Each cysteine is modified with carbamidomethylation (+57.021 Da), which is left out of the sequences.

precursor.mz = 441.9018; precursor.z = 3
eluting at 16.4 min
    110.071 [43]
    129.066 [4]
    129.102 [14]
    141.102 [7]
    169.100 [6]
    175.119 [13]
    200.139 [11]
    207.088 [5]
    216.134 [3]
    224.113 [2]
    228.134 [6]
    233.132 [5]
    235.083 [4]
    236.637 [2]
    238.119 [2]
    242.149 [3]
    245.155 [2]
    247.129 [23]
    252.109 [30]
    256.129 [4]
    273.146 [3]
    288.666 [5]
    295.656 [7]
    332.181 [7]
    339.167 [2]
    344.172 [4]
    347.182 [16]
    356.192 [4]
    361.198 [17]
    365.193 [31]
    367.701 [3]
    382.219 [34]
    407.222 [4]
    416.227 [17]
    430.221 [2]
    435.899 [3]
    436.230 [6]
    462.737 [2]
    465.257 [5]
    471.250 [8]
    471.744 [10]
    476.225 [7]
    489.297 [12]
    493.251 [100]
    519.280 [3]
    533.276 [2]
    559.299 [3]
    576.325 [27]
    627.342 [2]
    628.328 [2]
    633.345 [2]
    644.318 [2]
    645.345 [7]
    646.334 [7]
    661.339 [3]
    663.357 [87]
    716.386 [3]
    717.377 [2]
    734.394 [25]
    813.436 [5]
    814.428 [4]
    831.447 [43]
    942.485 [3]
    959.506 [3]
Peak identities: 175.119 y1 +R | 361.198 y2 +W | 489.297 y3 +K | 576.325 y4 +S | 288.666 y4(2+) | 663.357 y5 +S | 332.181 y5(2+) | 734.394 y6 +A | 367.701 y6(2+) | 831.447 y7 +P | 416.227 y7(2+) | 959.506 y8 +Q | 252.109 b2 +HN | 365.193 b3 +I | 493.251 b4 +Q | 247.129 b4(2+) | 295.656 b5(2+) +P | 661.339 b6 +A | 344.172 y2-17 | 236.637 y3-17(2+) | 559.299 y4-17 | 645.345 y5-18 | 646.334 y5-17 | 716.386 y6-18 | 813.436 y7-18 | 407.222 y7-18(2+) | 942.485 y8-17 | 471.250 y8-18(2+) | 471.744 y8-17(2+) | 235.083 b2-17 | 347.182 b3-18 | 476.225 b4-17 | 644.318 b6-17 | 224.113 a2 | 465.257 a4 | 633.345 a6 | 435.899 precursor-18(3+) | 436.230 precursor-17(3+) | 200.139 int NI-28 | 216.134 int SK | 228.134 int NI | 238.119 int PAS-18 | 242.149 int IQ | 256.129 int PAS | 356.192 int NIQ | 110.071 H immonium
Suggested sequence: HNIQPASSKWR, very high, 99%
Calculated mass: 1322.6844 Da
Precursor error: -0.6 ppm
Cleavages seen: 9 of 10
Order taken from the database: H1-N2

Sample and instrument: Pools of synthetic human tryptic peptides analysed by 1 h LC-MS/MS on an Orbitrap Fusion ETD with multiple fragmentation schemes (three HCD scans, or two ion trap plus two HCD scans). Experimental condition: run type: standard. Fragmentation by HCD. The sample consists of synthetic peptides.